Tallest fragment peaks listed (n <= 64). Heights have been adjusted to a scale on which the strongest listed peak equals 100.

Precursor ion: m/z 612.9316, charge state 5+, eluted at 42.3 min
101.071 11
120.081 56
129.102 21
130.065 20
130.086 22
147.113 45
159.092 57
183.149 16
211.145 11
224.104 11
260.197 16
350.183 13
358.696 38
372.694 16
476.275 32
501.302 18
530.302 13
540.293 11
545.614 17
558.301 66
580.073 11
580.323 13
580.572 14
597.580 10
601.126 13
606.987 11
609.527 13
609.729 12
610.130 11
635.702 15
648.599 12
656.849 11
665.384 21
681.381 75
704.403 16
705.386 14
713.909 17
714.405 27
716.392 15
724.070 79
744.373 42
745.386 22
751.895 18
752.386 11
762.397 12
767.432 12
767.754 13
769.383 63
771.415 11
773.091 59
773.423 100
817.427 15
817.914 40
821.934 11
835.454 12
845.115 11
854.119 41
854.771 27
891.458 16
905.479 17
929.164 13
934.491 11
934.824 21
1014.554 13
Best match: SRLNSWFQHRPPGAPPERYLGLPGSLK, probability 90%
Modified residues: none
Chemical formula: C140H214N42O36
Calculated monoisotopic mass: 3059.6206 Da
Error: +0.3 ppm
Bonds covered: 12 of 26
Organism: Homo sapiens
Order not shown by the fragments: S1-S5, P11-A14, P16-L22, P23-G24
Explained peaks: {"Imm-Q": 101.071, "Imm-F": 120.081, "y1-H2O": 129.102, "y1-NH3": 130.086, "y1": 147.113, "Imm-W": 159.092, "internal-LP-CO": 183.149, "internal-LP": 211.145, "y2": 260.197, "b6^2": 372.694, "y13^3": 476.275, "y5": 501.302, "b5-H2O": 540.293, "b14^3": 545.614, "b5": 558.301, "parent-NH3^5": 609.527, "parent-NH3^5+i": 609.729, "y18^3": 635.702, "b10^2": 656.849, "y12^2": 665.384, "y19^3": 681.381, "y13-NH3^2": 705.386, "y13^2": 713.909, "y13^2+i": 714.405, "y20^3": 724.070, "b6": 744.373, "b12-NH3^2": 745.386, "y21^3": 773.091, "y21^3+i": 773.423, "b14^2": 817.914, "b22^3": 854.119, "b7": 891.458, "b24^3": 905.479, "b25^3": 934.491, "b25^3+i": 934.824}

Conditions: The sample under study is from Homo sapiens. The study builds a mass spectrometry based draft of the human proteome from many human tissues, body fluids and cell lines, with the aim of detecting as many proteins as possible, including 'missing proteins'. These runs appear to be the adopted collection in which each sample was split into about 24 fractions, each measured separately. Enzyme used for proteolysis: trypsin. Peptides were fragmented with HCD.